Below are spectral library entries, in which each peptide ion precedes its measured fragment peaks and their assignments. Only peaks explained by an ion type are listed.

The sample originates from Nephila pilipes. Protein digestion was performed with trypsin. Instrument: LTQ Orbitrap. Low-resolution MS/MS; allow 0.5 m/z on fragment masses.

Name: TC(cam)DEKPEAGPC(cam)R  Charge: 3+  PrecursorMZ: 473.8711
216.9 ... 6.8 "y3^2", 262.3 ... 7.5 "b2", 359.2 ... 3.6 "b3-18", 377.2 ... 6.0 "b3", 393.8 ... 3.7 "y7^2", 432.3 ... 6.8 "y3", 440.4 ... 12.1 "y11^3", 489.4 ... 7.2 "y4",
522.2 ... 9.9 "y9^2", 560.5 ... 4.0 "y5", 580.0 ... 100.0 "y10^2", 786.5 ... 10.4 "y7", 1318.7 ... 16.3 "y11"
Conf.: 99%